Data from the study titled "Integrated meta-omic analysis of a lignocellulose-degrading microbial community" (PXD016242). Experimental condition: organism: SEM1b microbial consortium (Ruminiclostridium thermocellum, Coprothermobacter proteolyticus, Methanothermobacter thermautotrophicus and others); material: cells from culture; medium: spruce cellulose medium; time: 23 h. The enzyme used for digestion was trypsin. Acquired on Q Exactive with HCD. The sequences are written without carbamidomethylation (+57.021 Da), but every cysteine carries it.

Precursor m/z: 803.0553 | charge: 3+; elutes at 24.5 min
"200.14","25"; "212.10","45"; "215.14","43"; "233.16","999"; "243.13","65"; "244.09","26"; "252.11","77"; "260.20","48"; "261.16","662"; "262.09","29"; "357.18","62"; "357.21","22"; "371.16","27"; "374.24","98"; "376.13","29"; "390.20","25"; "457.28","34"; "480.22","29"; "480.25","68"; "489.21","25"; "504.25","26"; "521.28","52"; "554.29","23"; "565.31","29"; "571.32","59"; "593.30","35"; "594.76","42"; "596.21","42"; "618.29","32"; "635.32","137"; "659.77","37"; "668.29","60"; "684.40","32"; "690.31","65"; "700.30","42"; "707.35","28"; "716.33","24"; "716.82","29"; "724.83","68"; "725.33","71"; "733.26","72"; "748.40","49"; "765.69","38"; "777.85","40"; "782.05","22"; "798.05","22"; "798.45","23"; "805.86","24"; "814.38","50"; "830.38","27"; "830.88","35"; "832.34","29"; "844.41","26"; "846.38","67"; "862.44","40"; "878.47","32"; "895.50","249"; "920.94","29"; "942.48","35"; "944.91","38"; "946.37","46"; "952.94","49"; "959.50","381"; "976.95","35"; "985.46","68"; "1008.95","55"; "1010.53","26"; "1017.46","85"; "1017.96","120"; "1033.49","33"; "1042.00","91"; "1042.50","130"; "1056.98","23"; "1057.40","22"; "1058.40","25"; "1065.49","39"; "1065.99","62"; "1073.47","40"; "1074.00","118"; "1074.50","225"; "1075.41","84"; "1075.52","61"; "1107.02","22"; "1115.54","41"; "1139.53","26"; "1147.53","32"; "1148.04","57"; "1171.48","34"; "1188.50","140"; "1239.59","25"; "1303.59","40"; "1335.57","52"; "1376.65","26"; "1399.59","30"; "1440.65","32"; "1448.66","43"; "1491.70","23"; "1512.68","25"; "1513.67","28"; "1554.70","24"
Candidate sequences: {"IFIENVHNHNDDPNINM[+15.9949]NLK": 0.99}
Modified residues: oxidation on M17
Chemical formula: C103H159N31O34S
Error: +2.3 ppm
Intensity explained: 75%
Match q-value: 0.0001
Protein: YvlB/LiaX N-terminal domain-containing protein (Cthe_2130, A3DHA6)
Protein positions: 332-351
Protein's organism: Acetivibrio thermocellus
Labelled peaks: 212.10 internal-PN | 215.14 internal-IE-28 | 233.16 a2 | 243.13 internal-IE | 244.09 internal-EN | 252.11 internal-HN | 260.20 y2 | 261.16 b2 | 262.09 internal-NM[+15.9949] | 357.18 internal-IEN | 357.21 y3-17 | 374.24 b3 | 376.13 internal-NM[+15.9949]N | 390.20 internal-FIE | 457.28 y4-64 | 480.22 internal-ENVH | 480.25 y8(2+) | 489.21 internal-NINM[+15.9949] | 504.25 y4-17 | 521.28 y4 | 571.32 y5-64 | 618.29 y5-17 | 635.32 y5 | 684.40 y6-64 | 700.30 internal-PNINM[+15.9949]N | 724.83 b12(2+) | 725.33 b12(2+) M+1 | 748.40 y6 | 777.85 y13(2+) | 798.45 y7-64 | 814.38 y14-64(2+) | 830.38 b14(2+) | 830.88 b14(2+) M+1 | 846.38 y14(2+) | 862.44 y7 | 895.50 y8-64 | 920.94 y16-64(2+) | 942.48 y8-17 | 952.94 y16(2+) | 959.50 y8 | 1008.95 b17-17(2+) | 1010.53 y9-64 | 1017.46 b17(2+) | 1017.96 b17(2+) M+1 | 1042.00 y18-64(2+) | 1042.50 y18-64(2+) M+1 | 1074.00 y18(2+) | 1074.50 y18(2+) M+1 | 1115.54 y19-64(2+) | 1147.53 y19(2+) | 1148.04 y19(2+) M+1 | 1239.59 y11-64 | 1303.59 y11 | 1376.65 y12-64 | 1440.65 y12 | 1448.66 b12 | 1554.70 y13